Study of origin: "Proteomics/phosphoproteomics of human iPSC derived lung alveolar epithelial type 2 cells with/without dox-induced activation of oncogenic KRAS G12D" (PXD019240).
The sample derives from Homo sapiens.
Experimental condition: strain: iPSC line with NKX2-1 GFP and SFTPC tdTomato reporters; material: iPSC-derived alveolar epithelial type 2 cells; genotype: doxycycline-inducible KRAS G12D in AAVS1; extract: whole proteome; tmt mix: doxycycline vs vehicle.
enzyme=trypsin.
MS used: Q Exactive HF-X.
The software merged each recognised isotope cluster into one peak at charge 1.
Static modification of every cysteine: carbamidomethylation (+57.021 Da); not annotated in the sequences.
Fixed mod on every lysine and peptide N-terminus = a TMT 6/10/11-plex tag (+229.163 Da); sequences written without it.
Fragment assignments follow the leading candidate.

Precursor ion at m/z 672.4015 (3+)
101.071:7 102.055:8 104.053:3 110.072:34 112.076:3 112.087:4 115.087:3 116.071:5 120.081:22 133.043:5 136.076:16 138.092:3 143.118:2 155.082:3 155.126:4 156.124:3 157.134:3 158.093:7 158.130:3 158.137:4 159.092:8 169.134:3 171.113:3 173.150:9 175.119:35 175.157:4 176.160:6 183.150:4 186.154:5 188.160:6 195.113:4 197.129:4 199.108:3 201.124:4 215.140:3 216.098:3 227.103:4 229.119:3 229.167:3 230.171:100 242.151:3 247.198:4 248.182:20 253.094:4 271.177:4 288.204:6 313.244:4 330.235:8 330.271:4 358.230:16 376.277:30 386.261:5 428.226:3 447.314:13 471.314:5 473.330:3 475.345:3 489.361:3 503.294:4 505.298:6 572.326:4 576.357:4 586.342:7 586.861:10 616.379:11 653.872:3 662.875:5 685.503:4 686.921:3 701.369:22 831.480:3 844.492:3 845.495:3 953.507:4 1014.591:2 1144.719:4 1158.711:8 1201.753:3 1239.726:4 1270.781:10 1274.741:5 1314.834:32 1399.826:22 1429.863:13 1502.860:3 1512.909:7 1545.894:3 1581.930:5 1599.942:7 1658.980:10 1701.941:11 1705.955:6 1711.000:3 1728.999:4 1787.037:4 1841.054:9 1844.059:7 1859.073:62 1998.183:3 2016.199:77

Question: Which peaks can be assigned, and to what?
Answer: 175.119 (y1), 288.204 (y2), 503.294 (y4), 616.379 (y5), 844.492 (y7), 1201.753 (y8), 1314.834 (y9), 1429.863 (y10), 358.230 (b1), 471.314 (b2), 586.342 (b3), 701.369 (b4), 1270.781 (b7), 1399.826 (b8), 1512.909 (b9), 1599.942 (b10), 158.093 (y1-17), 271.177 (y2-17), 1581.930 (b10-18), 330.235 (a1), 101.071 (imm(Q)), 102.055 (imm(E)), 112.087 (imm(R-17)), 230.171 (intact tag), 845.495 (y7 13C)

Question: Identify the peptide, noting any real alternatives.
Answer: {"QLDDLKVELSQLR": "99%"}

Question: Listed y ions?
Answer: y1, y2, y4, y5, y7, y8, y9 and y10.

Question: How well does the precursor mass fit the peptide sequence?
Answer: The error is -0.1 ppm, given a calculated m/z of 672.4016.

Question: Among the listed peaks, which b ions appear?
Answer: b1, b2, b3, b4, b7, b8, b9 and b10.